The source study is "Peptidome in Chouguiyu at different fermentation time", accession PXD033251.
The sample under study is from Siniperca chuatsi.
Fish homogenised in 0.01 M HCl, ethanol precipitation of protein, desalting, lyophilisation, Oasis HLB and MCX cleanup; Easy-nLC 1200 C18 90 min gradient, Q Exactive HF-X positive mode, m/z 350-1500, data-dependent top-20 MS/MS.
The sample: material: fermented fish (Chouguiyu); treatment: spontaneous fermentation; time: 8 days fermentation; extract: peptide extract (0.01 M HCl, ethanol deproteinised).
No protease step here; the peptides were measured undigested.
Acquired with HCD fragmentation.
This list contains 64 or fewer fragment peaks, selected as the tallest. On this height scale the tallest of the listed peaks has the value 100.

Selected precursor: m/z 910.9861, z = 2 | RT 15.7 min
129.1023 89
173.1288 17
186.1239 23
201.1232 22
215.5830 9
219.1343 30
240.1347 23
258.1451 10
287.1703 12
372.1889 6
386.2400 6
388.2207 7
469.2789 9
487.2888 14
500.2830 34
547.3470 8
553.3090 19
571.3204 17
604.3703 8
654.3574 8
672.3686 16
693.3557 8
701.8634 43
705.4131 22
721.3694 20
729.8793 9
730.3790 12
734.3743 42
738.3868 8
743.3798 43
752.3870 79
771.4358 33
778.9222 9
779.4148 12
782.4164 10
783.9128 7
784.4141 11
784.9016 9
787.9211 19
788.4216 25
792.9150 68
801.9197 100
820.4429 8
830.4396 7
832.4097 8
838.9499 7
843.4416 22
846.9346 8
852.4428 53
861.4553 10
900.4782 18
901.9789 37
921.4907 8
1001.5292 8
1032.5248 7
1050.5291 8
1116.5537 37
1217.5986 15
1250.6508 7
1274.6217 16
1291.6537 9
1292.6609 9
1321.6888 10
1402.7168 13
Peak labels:
219.1343 y2 +TV
547.3470 y5 +KTV
604.3703 y6 +G
705.4131 y7 +T
820.4429 y8 +D
921.4907 y9 +T
1050.5291 y10 +E
1250.6508 y12 +TV
1321.6888 y13 +A
782.4164 y16²⁺ +GGK
846.9346 y17²⁺ +E
258.1451 b2 +KE
372.1889 b4 +GG
500.2830 b5 +K
571.3204 b6 +A
672.3686 b7 +T
771.4358 b8 +V
900.4782 b9 +E
1001.5292 b10 +T
1116.5537 b11 +D
1217.5986 b12 +T
1274.6217 b13 +G
1402.7168 b14 +K
701.8634 b14²⁺
752.3870 b15²⁺ +T
801.9197 b16²⁺ +V
852.4428 b17²⁺ +T
201.1232 y2-H2O
1032.5248 y10-H2O
240.1347 b2-H2O
553.3090 b6-H2O
654.3574 b7-H2O
693.3557 b14-NH3²⁺
743.3798 b15-H2O²⁺
792.9150 b16-H2O²⁺
843.4416 b17-H2O²⁺
287.1703 a3
901.9789 parent-H2O²⁺
186.1239 int GK
386.2400 int GKTV
388.2207 int TGKT
Possible identities:
  KEGGKATVETDTGKTVTV (99%)
Elemental formula: C76H133N21O30
Precursor error: +2.7 ppm
Bond coverage: 16 of 17
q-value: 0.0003
Measured neutral mass: 1819.958 Da
Residues whose order the peaks leave open: none